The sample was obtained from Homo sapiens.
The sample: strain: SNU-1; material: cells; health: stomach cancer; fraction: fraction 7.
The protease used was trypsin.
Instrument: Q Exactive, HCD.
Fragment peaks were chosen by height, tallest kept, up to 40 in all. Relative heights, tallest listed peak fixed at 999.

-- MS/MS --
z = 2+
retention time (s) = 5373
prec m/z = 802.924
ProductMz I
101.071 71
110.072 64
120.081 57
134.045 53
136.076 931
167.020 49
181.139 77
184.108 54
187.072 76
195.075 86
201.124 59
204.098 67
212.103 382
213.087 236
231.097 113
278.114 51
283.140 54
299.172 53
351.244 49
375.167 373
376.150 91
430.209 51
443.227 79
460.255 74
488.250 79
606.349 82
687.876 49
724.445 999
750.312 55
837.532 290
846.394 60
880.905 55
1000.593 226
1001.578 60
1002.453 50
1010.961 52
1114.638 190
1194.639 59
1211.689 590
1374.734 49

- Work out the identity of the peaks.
    136.08 Y immonium
  181.14 y1
  184.11 int. PN-28
  212.10 int. PN
  213.09 b2-18
  231.10 b2
  278.11 int. NY
  351.24 y3
  375.17 int. YPN
  376.15 b3-18
  488.25 int. PNYL
  606.35 y10^2
  687.88 y11^2
  724.45 y6
  750.31 b6-18
  837.53 y7
  1000.59 y8
  1114.64 y9
  1211.69 y10

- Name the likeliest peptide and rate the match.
  ETYPNYLPLYVAR[Label:13C(6)] [very high, 99%]

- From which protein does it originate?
  Tripeptidyl-peptidase 2 (TPP2, P29144), residues 1047 to 1059.